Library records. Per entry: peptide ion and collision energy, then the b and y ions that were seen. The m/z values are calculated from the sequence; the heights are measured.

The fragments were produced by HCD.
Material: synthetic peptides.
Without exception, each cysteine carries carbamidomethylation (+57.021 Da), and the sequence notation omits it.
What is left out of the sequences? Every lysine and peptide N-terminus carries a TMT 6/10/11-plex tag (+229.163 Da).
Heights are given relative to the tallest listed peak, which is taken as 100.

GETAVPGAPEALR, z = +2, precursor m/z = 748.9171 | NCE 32
175.119	29	y1+
287.192	7	b1+
288.203	2	y2+
359.240	21	y3+
416.234	21	b2+
517.282	15	b3+
585.336	10	y5+
588.319	56	b4+
656.373	2	y6+
687.387	100	b5+
713.394	5	y7+
784.440	1	b6+
810.447	92	y8+
841.462	7	b7+
909.515	13	y9+
912.499	27	b8+
980.552	13	y10+
1081.600	17	y11+
1138.594	6	b10+
1209.631	4	b11+
1210.643	6	y12+
1322.715	6	b12+

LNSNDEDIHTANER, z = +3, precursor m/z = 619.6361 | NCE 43
175.119	67	y1+
304.162	10	y2+
343.254	55	b1+
364.178	31	y6++
418.204	11	y3+
420.720	2	y7++
457.297	47	b2+
489.242	45	y4+
544.329	23	b3+
590.289	100	y5+
600.268	15	y10++
634.309	1	b9++
658.372	15	b4+
727.348	37	y6+
773.399	40	b5+
840.432	8	y7+
902.442	8	b6+
955.459	4	y8+
1017.469	61	b7+
1084.502	2	y9+
1130.553	4	b8+
1199.529	1	y10+

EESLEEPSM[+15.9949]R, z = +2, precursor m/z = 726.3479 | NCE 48
175.119	80	y1+
359.213	63	b1+
488.255	66	b2+
575.287	100	b3+
688.371	53	b4+
817.414	64	b5+
946.457	22	b6+
1043.509	1	b7+
1130.542	1	b8+

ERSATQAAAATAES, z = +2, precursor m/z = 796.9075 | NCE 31
235.092	6	y2+
407.177	6	y4+
487.267	6	b7++
522.785	15	b8++
558.304	33	b9++
593.823	55	b10++
644.346	64	b11++
679.865	39	b12++
744.386	100	b13++
973.526	3	b7+
1044.564	6	b8+
1115.601	6	b9+
1186.638	9	b10+

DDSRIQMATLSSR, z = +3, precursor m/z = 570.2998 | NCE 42
175.119	100	y1+
262.151	13	y2+
345.197	29	b1+
349.183	15	y3+
352.182	15	b4++
460.224	83	b2+
462.267	12	y4+
472.754	19	b6++
538.274	14	b7++
547.256	15	b3+
563.315	29	y5+
573.792	29	b8++
624.316	28	b9++
625.338	72	y11++
634.352	44	y6+
680.858	10	b10++
682.851	18	y12++
765.392	33	y7+
767.890	6	b12++
893.451	22	y8+
1006.535	12	y9+